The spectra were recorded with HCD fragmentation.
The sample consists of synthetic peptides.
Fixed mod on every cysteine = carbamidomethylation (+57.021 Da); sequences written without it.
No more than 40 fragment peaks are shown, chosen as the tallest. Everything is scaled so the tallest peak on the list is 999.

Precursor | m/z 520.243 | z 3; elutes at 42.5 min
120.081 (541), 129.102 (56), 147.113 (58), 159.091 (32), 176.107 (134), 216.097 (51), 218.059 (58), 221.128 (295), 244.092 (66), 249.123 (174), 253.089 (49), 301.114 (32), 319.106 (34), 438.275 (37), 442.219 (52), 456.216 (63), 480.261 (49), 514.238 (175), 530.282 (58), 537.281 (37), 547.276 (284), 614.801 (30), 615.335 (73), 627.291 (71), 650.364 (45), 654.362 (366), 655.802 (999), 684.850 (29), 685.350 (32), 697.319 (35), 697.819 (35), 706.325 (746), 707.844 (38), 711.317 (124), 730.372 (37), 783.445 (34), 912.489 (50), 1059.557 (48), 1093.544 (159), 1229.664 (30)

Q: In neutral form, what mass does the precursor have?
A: The neutral mass is 1557.707 Da, from (m/z − 1.00728) × 3.

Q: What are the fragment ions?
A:
Imm-F	120.08
y1-H2O	129.10
y1	147.11
Imm-W	159.09
GC internal	218.06
a2	221.13
b2	249.12
TGC internal	319.11
y3	480.26
parent-H2O³⁺	514.24
y8²⁺	547.28
y9²⁺	627.29
y10²⁺	655.80
y11-H2O²⁺	697.32
y11-NH3²⁺	697.82
y11²⁺	706.33
y8	1093.54

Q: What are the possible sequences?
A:
1. FTGCPSWKDFWK: 99%

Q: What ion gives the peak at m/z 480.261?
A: At m/z 480.261 the ion is y3, which denotes the last 3 residues (FWK), charge 1+.